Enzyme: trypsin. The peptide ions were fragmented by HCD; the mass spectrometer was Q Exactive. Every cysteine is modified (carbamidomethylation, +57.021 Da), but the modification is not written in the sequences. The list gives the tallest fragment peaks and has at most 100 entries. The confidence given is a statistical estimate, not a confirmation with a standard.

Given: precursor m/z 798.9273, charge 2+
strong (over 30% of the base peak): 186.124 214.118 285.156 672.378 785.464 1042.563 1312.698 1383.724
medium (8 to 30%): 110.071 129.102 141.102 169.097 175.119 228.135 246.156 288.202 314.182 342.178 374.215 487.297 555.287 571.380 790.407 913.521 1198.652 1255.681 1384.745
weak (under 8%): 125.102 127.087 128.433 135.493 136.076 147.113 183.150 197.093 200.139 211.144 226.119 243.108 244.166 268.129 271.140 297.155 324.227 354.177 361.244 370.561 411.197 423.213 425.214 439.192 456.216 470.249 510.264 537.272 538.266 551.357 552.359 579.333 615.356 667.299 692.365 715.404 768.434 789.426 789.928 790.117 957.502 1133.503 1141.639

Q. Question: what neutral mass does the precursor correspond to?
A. The value is 1595.840 Da, the product of (m/z − 1.00728) and 2.

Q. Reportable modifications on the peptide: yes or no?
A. Negative.

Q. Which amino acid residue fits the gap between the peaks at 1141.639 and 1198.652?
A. The step is 57.013; glycine (G) has residue mass 57.021 and matches it.

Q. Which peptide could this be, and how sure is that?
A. NVAGGGVEQIGQLQAR 0.99

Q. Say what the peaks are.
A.
175.119  y1 +R
246.156  y2 +A
374.215  y3 +Q
487.297  y4 +L
615.356  y5 +Q
672.378  y6 +G
785.464  y7 +I
913.521  y8 +Q
1042.563  y9 +E
1141.639  y10 +V
1198.652  y11 +G
1255.681  y12 +G
1312.698  y13 +G
1383.724  y14 +A
692.365  y14²⁺
214.118  b2 +NV
285.156  b3 +A
342.178  b4 +G
456.216  b6 +GG
555.287  b7 +V
768.434  y7-NH3
197.093  b2-NH3
268.129  b3-NH3
439.192  b6-NH3
537.272  b7-H2O
538.266  b7-NH3
667.299  b8-NH3
186.124  a2
314.182  a4
789.928  precursor-H2O²⁺
790.407  precursor-NH3²⁺
228.135  int. VAG
243.108  int. AGGG
271.140  int. GGGV

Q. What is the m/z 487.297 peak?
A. m/z 487.297 is labelled y4, which refers to the last 4 residues (LQAR), charge 1+.

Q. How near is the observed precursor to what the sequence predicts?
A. Theoretical m/z = 798.9263, thus error = +1.3 ppm.